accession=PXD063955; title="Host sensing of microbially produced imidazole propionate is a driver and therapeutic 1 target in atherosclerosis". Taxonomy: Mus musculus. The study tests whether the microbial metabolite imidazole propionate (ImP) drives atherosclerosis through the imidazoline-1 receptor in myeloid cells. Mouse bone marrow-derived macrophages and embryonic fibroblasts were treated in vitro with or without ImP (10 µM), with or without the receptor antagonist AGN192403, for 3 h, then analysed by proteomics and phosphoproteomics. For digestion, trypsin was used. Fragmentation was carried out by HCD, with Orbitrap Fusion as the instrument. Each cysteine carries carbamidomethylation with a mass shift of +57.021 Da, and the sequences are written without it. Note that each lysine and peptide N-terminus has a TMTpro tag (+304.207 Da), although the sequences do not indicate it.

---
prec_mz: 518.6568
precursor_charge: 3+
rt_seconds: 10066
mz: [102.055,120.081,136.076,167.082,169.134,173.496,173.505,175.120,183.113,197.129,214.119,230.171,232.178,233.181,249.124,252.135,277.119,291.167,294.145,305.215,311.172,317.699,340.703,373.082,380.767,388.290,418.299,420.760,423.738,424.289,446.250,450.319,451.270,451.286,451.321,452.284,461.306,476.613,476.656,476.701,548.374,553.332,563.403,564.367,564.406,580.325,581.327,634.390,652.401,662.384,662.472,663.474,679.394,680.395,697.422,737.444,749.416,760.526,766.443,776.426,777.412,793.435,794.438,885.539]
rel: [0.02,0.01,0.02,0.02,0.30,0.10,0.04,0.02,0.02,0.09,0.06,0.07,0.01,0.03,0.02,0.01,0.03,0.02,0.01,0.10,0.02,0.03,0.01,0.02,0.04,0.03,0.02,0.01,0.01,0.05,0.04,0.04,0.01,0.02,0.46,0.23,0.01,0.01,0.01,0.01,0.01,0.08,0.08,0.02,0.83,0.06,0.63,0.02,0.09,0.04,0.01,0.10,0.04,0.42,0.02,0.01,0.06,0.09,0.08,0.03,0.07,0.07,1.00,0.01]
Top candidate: FEVNPVLK (prob. 0.99)
Modified residues: only the fixed ones; Molecular formula: C61[13C]14H122N12[15N]4O18; Monoisotopic mass: 1552.9474 Da; Error: +0.7 ppm; Matched intensity: 81%; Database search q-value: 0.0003; Protein: CTP synthase 1 (Ctps1, P70698); Residues whose order the peaks leave open: none
Marked peaks:
mz,ion
794.438,b4
564.406,y2
581.327,b2
451.321,y1
680.395,b3
169.134,internal-PV-CO
452.284,b1
663.474,y3
305.215,intact tag
197.129,internal-PV
760.526,y4
652.401,a3
766.443,a4
553.332,a2
777.412,b4-NH3
214.119,internal-VN
424.289,a1
662.384,b3-H2O
380.767,y4²⁺
776.426,b4-H2O
102.055,imm(E)
311.172,internal-VNP
120.081,imm(F)